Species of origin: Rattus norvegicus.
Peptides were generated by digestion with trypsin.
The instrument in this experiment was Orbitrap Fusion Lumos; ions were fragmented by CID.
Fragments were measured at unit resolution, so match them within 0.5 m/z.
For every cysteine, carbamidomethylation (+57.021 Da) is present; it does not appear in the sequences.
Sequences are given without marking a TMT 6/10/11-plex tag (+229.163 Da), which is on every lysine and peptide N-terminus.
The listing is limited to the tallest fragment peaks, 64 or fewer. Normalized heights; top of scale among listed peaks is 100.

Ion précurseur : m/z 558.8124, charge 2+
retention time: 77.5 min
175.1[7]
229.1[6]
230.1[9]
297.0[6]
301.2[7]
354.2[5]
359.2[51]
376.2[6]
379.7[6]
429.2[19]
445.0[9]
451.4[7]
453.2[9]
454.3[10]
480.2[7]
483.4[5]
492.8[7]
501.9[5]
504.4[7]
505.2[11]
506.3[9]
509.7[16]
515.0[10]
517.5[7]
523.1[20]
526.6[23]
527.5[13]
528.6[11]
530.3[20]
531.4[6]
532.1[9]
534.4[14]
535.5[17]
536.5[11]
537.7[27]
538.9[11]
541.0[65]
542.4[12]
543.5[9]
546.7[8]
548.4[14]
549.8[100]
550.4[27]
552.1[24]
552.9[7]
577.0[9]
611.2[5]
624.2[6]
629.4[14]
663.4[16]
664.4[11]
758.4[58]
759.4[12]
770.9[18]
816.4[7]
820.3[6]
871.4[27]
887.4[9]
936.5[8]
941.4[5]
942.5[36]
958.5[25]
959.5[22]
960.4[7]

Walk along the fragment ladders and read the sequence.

Precursor m/z 558.8124 at 2+ works out to 1115.610 Da neutral mass.

Starting from water plus a proton (19.018), the y series reads from the C-terminus:
y1 175.1: +156.1 = R
y3 359.2: +184.1 = maybe A + L/I, or P + S; order not shown
y? 816.4: +457.2 = a gap, left open
The gap from the last y ion to the whole peptide (MH+) is 300.2, which corresponds to A with the terminal +229.16

b ions in order from the N-terminus, measured from a proton (1.007):
b1 301.2: +300.2 = A with the terminal +229.16
b2 429.2: +128.0 = Q
b4 629.4: +200.2 = maybe A + E, or L/I + S, or T + V; order not shown
b5 758.4: +129.0 = E
b6 871.4: +113.0 = L/I
b7 942.5: +71.1 = A
(MH+ - H2O) less the final b ion: 156.1 = R

Putting the steps together: AQ<gap 200.2>ELAR. This is not a full sequence. Read L as L or I.

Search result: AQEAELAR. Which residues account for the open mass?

EA weighs 200.080, for the gap of 200.2.
Its calculated mass is 1115.614 Da, and the precursor gives 1115.610.

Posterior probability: 90%
Fragment annotation: 175.1 = y1; 229.1 = y2-NH3; 301.2 = b1; 359.2 = y3; 429.2 = b2; 530.3 = a3; 549.8 = parent-H2O²⁺; 629.4 = b4; 758.4 = b5; 759.4 = b5 isotope; 816.4 = y7; 871.4 = b6; 942.5 = b7